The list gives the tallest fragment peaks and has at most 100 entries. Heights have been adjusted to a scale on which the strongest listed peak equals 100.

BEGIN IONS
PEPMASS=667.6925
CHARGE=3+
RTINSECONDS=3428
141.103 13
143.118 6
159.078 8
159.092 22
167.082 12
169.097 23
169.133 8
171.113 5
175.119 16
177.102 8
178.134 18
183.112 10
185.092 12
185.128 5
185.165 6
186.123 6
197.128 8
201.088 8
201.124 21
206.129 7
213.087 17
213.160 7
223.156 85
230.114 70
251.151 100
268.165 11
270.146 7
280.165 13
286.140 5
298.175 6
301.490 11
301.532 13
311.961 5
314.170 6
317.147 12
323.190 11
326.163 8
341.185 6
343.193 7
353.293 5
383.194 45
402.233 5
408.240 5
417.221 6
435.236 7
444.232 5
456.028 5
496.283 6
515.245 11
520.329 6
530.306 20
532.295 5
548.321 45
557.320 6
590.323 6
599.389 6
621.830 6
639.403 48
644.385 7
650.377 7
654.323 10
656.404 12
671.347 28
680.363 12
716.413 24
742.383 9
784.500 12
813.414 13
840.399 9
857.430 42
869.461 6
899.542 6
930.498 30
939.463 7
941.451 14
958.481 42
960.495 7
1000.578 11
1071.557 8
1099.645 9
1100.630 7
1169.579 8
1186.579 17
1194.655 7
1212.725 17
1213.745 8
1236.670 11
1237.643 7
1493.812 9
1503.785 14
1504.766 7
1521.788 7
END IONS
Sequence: HLPSLPAVDLTWRPTSPN (confidence 0.99)
Calculated monoisotopic mass: 2000.0480 Da | Precursor error: +3.8 ppm | Share of listed intensity explained: 63% | Bonds covered: 13 of 17 | Protein match: LON peptidase substrate-binding domain-containing protein (OGH68_08960, A0ABY6I437) | Location: 229-246 | Species: Streptomyces peucetius | Measured neutral mass: 2000.056 Da
Peak labels: b2 (251.151); a2 (223.156); y2 (230.114); b5 (548.321); internal PAVD (383.194); y7 (857.430); y8 (958.481); b9 (930.498); y6 (671.347); b7 (716.413); internal PA (169.097); Imm-W (159.092); internal SL (201.124); b5-H2O (530.306); y2-NH3 (213.087); y10 (1186.579); y8-NH3 (941.451); internal PA-CO (141.103); internal LPS-H2O (280.165); internal PS-H2O (167.082); internal PS (185.092); y3 (317.147); b6(2+) (323.190); y5 (515.245); internal PAV (268.165); internal SL-H2O (183.112); y6-NH3 (654.323); y7-NH3 (840.399); y10-NH3 (1169.579); y9 (1071.557); b4 (435.236); internal AV-CO (143.118); internal LPS (298.175); internal LTWR (557.320); b4-H2O (417.221); internal AVD (286.140); internal AV (171.113); b8(2+) (408.240)

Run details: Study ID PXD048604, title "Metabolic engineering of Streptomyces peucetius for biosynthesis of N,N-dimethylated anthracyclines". The material is from Streptomyces peucetius subsp. caesius. The protease here was trypsin. Run on Q Exactive HF, fragmented with HCD.